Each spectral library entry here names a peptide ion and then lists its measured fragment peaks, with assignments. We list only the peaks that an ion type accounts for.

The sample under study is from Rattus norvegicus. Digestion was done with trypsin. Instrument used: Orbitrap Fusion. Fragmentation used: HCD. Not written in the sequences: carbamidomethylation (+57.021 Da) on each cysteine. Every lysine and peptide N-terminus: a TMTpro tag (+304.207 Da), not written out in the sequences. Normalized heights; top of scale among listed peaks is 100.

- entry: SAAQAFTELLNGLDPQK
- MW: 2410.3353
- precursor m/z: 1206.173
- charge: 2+
305.215:28.3 cleaved tag
392.247:27.1 b1
451.320:59.6 y1
463.284:14.0 b2
534.321:19.5 b3
662.380:25.1 b4
676.431:100.0 y3
733.416:22.0 b5
791.457:14.9 y4
880.483:16.5 b6
961.563:9.0 y6
981.531:7.6 b7
1110.574:14.8 b8
//
Assignment confidence: almost certain, 99%

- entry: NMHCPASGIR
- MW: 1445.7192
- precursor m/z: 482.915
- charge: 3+
141.102:8.8 internal-PA-CO
158.092:11.1 y1-NH3
169.097:8.7 internal-PA
175.119:31.8 y1
258.145:6.0 internal-SGI
269.107:5.1 internal-MH
305.214:10.8 cleaved tag
313.151:12.5 internal-PASG
328.198:4.8 y3-NH3
344.182:10.3 b3^2
345.224:5.0 y3
380.693:11.6 y7^2
391.262:8.7 a1
419.257:100.0 b1
426.235:8.1 internal-PASGI
432.256:13.3 y4
503.293:21.1 y5
522.303:39.3 a2
550.298:87.5 b2
583.320:7.8 y6-NH3
600.346:87.7 y6
659.362:9.2 a3
687.356:13.2 b3
760.377:23.0 y7
//
Assignment confidence: almost certain, 99%

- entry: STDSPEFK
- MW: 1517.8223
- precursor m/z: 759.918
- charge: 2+
305.214:68.9 cleaved tag
392.246:38.6 b1
451.320:100.0 y1
598.388:36.8 y2
608.320:89.1 b3
667.357:16.1 a4
695.352:47.0 b4
824.483:38.8 y4
911.514:28.8 y5
//
Assignment confidence: almost certain, 99%

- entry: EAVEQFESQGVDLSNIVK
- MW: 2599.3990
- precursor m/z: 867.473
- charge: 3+
120.081:28.2 F immonium
277.118:8.9 internal-FE
305.214:25.5 cleaved tag
434.257:11.9 b1
451.320:100.0 y1
505.294:18.6 b2
550.388:54.6 y2
604.362:40.1 b3
663.472:12.0 y3
733.406:25.6 b4
777.515:9.4 y4
861.463:45.9 b5
864.547:15.1 y5
1008.532:12.5 b6
1137.573:17.9 b7
//
Assignment confidence: almost certain, 99%